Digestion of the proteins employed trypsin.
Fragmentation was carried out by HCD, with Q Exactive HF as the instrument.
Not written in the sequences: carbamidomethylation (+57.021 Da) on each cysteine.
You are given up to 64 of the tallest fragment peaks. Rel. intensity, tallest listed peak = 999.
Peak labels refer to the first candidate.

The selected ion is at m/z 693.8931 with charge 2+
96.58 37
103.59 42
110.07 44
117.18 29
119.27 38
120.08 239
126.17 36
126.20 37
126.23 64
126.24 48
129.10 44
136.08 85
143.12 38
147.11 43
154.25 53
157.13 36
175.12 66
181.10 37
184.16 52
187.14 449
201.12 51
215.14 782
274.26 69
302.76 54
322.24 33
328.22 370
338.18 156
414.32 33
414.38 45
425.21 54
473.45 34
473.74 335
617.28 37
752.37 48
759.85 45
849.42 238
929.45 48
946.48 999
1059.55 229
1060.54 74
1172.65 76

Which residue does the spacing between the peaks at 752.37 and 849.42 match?
Spacing 97.05 -> proline (P), residue mass 97.05.

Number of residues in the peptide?
Length: 11 residues.

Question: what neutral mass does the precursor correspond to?
Taking the proton mass 1.00728 off the m/z and then multiplying by 2 gives 1385.772 Da.

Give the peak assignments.
175.12 = y1 | 338.18 = y2 | 752.37 = y5 | 849.42 = y6 | 425.21 = y6++ | 946.48 = y7 | 473.74 = y7++ | 1059.55 = y8 | 1172.65 = y9 | 215.14 = b2 | 328.22 = b3 | 929.45 = y7-NH3 | 187.14 = a2 | 136.08 = imm(Y)

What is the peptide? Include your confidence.
TLILPPWVEYR
Estimated confidence: confident
Other possibilities: none found

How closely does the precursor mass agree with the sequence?
Calculation gives m/z 693.8926, hence an error of +0.7 ppm.

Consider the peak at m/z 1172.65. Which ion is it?
At m/z 1172.65 the ion is y9, which denotes the last 9 residues (ILPPWVEYR), charge 1+.

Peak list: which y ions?
y1, y2, y5, y6, y7, y8 and y9.

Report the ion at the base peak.
Peak m/z 946.48 -> y7: the last 7 residues (PPWVEYR), charge 1+.